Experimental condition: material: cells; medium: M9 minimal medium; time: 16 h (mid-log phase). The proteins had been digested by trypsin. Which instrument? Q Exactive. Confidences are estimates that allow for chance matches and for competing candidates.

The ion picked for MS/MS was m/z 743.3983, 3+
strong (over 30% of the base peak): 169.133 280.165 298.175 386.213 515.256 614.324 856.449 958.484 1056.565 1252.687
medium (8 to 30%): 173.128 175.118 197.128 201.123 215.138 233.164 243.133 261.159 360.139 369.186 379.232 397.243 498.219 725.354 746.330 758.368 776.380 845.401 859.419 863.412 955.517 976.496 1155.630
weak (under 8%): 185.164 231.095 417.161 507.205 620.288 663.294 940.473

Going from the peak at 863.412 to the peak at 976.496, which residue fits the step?
The peaks are 113.084 apart, matching leucine or isoleucine (L/I) with residue mass 113.084.

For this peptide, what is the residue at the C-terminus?
It is arginine (R).

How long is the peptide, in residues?
20 amino acid residues.

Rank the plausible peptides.
IFTEEGVSIPVTVIEVEPNR 99%

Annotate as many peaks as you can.
y7 856.449; y5 614.324; y3 386.213; int(SIP-H2O) 280.165; y9 1056.565; y4 515.256; y11 1252.687; int(SIP) 298.175; b9-H2O 958.484; int(PV-CO) 169.133; y3-NH3 369.186; y8 955.517; b8-H2O 845.401; a2 233.164; int(PV) 197.128; b2 261.159; int(SI) 201.123; int(IE) 243.133; y1 175.118; int(SI-CO) 173.128; b7 776.380; int(VSIP) 397.243; y6-H2O 725.354; b9 976.496; y10 1155.630; int(TEE) 360.139; int(IE-CO) 215.138; b7-H2O 758.368; b8 863.412; int(TE) 231.095; int(FTEE) 507.205; int(TEEG) 417.161; b5 620.288

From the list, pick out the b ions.
b2, b5, b7, b8 and b9.

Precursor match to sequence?
Computed m/z 743.3985, giving -0.2 ppm error.